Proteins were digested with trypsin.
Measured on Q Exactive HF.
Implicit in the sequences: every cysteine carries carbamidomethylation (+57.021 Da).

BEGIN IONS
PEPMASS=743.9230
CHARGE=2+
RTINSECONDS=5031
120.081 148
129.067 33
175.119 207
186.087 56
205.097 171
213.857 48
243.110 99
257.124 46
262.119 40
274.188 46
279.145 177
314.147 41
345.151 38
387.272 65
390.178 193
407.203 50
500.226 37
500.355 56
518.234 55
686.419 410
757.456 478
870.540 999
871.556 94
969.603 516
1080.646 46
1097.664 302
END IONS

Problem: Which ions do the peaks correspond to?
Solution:
| m/z | ion |
|---|---|
| 175.119 | y1 +R |
| 274.188 | y2 +V |
| 387.272 | y3 +I |
| 500.355 | y4 +I |
| 686.419 | y6 +GE |
| 757.456 | y7 +A |
| 870.540 | y8 +L |
| 969.603 | y9 +V |
| 1097.664 | y10 +Q |
| 205.097 | b2 +FG |
| 262.119 | b3 +G |
| 390.178 | b4 +Q |
| 518.234 | b5 +Q |
| 1080.646 | y10-NH3 |
| 500.226 | b5-H2O |
| 129.067 | internal AG |
| 186.087 | internal GQ |
| 243.110 | internal GGQ |
| 257.124 | internal QQ |
| 314.147 | internal GQQ |
| 120.081 | imm(F) |

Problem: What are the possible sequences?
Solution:
1. FGGQQVLAGEIIVR (almost certain, 99%)

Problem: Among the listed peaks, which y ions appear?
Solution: y1, y2, y3, y4, y6, y7, y8, y9 and y10.

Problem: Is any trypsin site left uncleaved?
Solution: It has none.

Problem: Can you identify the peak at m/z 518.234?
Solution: At m/z 518.234 the ion is b5, which denotes the first 5 residues (FGGQQ), charge 1+.